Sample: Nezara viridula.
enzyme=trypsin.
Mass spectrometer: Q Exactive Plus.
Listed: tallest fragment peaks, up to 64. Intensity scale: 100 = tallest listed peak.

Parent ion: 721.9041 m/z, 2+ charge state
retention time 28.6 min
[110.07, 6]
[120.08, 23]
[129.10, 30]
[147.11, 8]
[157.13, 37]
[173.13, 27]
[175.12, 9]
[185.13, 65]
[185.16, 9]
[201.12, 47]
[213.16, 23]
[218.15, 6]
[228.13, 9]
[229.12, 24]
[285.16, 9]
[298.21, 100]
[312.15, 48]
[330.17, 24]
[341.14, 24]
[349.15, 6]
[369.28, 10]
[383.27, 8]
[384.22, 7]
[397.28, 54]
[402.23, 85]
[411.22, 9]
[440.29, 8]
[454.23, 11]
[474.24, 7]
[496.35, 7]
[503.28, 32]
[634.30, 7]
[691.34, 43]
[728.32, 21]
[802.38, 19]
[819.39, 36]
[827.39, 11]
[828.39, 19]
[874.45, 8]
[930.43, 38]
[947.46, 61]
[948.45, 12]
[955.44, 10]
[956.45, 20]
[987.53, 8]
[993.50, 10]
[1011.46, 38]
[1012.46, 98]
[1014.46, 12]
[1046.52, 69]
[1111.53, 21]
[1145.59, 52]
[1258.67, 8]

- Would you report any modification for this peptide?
  No, nothing to report.

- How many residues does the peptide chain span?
  Length: 14 residues.

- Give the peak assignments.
  129.10 y(1)-H2O
147.11 y(1)
157.13 a(2)
185.13 b(2)
185.16 int(IV-CO)
201.12 y(2)-NH3
213.16 int(IV)
218.15 y(2)
228.13 int(VQ)
298.21 b(3)
369.28 a(4)
384.22 y(4)-H2O
397.28 b(4)
402.23 y(4)
440.29 int(IVVQ)
474.24 y(9)^2
496.35 b(5)
503.28 y(5)
691.34 y(7)
802.38 y(8)-NH3
819.39 y(8)
930.43 y(9)-NH3
947.46 y(9)
1046.52 y(10)
1145.59 y(11)
1258.67 y(12)

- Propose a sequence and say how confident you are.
  * AIIVVQQGMTPSAK, probability 99%

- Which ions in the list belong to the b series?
  b2, b3, b4 and b5.